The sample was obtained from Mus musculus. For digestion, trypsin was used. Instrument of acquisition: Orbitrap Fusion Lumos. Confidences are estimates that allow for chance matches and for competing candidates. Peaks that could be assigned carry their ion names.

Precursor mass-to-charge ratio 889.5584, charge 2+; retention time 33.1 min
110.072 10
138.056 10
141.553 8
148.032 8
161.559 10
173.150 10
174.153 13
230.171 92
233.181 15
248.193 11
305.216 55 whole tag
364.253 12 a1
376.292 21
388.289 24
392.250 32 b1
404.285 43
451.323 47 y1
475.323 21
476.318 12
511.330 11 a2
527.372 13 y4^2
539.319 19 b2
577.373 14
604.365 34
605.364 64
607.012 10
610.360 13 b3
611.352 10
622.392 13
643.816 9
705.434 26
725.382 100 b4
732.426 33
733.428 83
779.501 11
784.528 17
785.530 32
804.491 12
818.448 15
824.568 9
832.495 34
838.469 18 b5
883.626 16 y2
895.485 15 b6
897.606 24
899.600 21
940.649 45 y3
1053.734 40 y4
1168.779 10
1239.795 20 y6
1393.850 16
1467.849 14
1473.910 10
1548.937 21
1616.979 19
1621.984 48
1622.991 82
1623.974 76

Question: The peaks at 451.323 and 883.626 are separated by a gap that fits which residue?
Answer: The gap is 432.303, which matches lysine (K) with a TMTpro tag, residue mass 432.302.

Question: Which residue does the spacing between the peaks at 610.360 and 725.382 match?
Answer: With a residue mass of 115.027, aspartate (D) matches the gap of 115.022.

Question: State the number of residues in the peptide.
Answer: Residue count: 8.

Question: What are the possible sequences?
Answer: (+304.21)-SFADIGK(+304.21)K(+304.21), probability 0.99

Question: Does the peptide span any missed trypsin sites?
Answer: Yes; the enzyme missed 1, after K7.

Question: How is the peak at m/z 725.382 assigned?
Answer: m/z 725.382 is labelled b4, which refers to the first 4 residues (SFAD), charge 1+.

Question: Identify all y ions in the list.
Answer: y1, y2, y3, y4 and y6.